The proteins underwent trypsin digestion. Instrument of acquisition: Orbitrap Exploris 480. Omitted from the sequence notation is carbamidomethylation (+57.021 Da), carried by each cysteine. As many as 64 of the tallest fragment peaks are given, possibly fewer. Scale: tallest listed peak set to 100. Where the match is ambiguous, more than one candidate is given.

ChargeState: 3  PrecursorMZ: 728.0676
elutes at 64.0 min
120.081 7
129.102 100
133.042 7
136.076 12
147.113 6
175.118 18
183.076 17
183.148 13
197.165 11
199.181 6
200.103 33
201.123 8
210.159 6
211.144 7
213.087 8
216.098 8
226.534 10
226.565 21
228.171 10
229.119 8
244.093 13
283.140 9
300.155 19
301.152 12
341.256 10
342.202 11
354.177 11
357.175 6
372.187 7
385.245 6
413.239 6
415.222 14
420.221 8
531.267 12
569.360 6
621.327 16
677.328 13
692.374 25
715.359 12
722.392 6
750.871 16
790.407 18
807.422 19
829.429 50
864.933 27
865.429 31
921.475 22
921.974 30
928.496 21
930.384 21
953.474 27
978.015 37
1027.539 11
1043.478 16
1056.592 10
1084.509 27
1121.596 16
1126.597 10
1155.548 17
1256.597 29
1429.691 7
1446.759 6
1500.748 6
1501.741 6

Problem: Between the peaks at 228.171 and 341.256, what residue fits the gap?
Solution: The observed gap, 113.085, agrees with the residue mass of leucine or isoleucine (L/I), 113.084.

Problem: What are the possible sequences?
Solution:
- KVLLDIADEEKVHAGEFLR | near certain, 99%

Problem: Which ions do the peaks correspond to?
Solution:
120.081  imm(F)
175.118  y1+
210.159  b2-H2O+
211.144  b2-NH3+
228.171  b2+
300.155  internal DIA
341.256  b3+
342.202  internal LLD
413.239  internal LDIA
415.222  y7++
569.360  b5+
621.327  y5+
692.374  y6+
715.359  y12++
722.392  prec-NH3+++
750.871  y13++
807.422  y14++
829.429  y7+
864.933  y15++
865.429  y15++ isotope
921.475  y16++
921.974  y16++ isotope
928.496  y8+
978.015  y17++
1027.539  y18++
1056.592  y9+
1126.597  b10+
1429.691  y12+
1500.748  y13+
1501.741  y13+ isotope

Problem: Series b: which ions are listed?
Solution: b2, b3, b5 and b10.

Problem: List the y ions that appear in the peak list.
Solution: y1, y5, y6, y7, y8, y9, y12, y13, y14, y15, y16, y17 and y18.